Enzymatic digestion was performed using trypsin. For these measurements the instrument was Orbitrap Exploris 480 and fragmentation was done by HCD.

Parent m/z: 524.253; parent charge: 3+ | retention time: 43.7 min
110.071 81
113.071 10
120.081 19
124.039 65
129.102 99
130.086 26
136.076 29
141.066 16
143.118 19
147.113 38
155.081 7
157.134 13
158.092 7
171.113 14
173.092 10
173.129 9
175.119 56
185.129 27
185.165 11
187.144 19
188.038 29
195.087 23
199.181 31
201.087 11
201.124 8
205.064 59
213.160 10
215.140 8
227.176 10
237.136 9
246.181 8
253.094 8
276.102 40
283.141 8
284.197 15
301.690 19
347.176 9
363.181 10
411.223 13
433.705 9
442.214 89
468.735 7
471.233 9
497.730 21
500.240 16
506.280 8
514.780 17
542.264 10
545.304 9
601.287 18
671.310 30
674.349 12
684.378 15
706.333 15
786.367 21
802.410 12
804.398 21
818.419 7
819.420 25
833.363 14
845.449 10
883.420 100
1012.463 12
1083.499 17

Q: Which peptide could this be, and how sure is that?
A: GM[+15.9949]AVLAEPGQTHGMR, 0.99

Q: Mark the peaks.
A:
  175.119 y1
  363.181 y3
  500.240 y4
  601.287 y5
  786.367 y7
  883.420 y8
  442.214 y8++
  1012.463 y9
  1083.499 y10
  205.064 b2
  276.102 b3
  158.092 y1-NH3
  433.705 y8-NH3++
  497.730 y9-H2O++
  141.066 b2-CH4SO
  283.141 int PGQ
  284.197 int AVL
  411.223 int LAEP
  110.071 immonium H

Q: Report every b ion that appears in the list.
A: b2 and b3.

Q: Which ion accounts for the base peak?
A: The identity of the m/z 883.420 peak is y8: the last 8 residues (PGQTHGMR), charge 1+.

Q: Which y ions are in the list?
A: y1, y3, y4, y5, y7, y8, y9 and y10.